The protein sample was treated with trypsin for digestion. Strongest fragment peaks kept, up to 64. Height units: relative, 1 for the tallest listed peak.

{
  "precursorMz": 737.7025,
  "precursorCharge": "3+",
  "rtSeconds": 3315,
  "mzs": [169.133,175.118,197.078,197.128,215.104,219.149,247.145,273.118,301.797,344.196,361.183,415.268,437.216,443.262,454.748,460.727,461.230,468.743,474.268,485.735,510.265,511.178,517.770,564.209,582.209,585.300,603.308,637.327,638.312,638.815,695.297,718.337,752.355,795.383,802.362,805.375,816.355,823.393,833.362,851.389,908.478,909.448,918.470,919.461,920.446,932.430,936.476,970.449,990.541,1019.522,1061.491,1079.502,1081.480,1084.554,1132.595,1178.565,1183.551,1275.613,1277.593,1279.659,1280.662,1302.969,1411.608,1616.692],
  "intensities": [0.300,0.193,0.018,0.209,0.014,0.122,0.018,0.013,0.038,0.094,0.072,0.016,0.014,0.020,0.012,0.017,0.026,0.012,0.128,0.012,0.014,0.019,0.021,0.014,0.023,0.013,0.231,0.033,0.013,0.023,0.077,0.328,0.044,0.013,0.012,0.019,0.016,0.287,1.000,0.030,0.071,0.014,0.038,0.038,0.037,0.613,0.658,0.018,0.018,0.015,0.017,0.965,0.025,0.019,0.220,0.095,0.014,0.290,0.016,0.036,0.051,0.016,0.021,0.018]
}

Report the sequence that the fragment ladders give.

Neutral mass 2210.086 Da (precursor m/z 737.7025, 3+).

y ions, from the C-terminus, starting at water plus a proton (19.018):
y1 175.118: +156.100 = R
y? 361.183: +186.065 = a gap (could be W, or A + D, or E + G, in either order)
y? 474.268: +113.085 = L/I
y? 603.308: +129.040 = E
y? 718.337: +115.029 = D
y? 833.362: +115.025 = D
y? 932.430: +99.068 = V
y? 1079.502: +147.072 = F
y? 1178.565: +99.063 = V
y? 1275.613: +97.048 = P
Going from the last y ion to the whole peptide (MH+): 935.48 = unidentified residues

Series: b; read from: N-terminus; start: a proton (1.007):
b? 637.327: +636.320 = unidentified residues
b? 752.355: +115.028 = D
b? 823.393: +71.038 = A
b? 936.476: +113.083 = L/I
b? 1132.595: +196.119 = a gap (could be P + V, in either order)
b? 1279.659: +147.064 = F

Putting the steps together: <gap 636.320>DALPVFVDDEL<gap 186.065>R. This is not a full sequence. I and L are not distinguished.

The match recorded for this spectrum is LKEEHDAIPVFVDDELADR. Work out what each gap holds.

LKEEH accounts for the 636.320 gap (calc. 636.323).
AD accounts for the 186.065 gap (calc. 186.064).
Calculated mass 2210.086 Da; observed 2210.086 Da.

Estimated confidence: confident, 99%
Labelled peaks: 833.362 y7 | 1079.502 y9 | 936.476 b8 | 932.430 y8 | 718.337 y6 | 169.133 PV-CO internal | 1275.613 y11 | 823.393 b7 | 603.308 y5 | 1132.595 b10 | 197.128 PV internal | 175.118 y1 | 474.268 y4 | 219.149 VF-CO internal | 1178.565 y10 | 344.196 PVF internal | 361.183 y3 | 908.478 a8 | 1280.662 b11 isotope | 752.355 b6 | 918.470 b8-H2O | 1279.659 b11 | 637.327 b5 | 443.262 PVFV internal | 511.178 EEHD internal | 805.375 b7-H2O | 247.145 VF internal | 1061.491 y9-H2O | 437.216 HDAI internal | 215.104 VD internal | 638.312 y11 2+ | 273.118 y2-NH3 | 585.300 y5-H2O | 468.743 b8 2+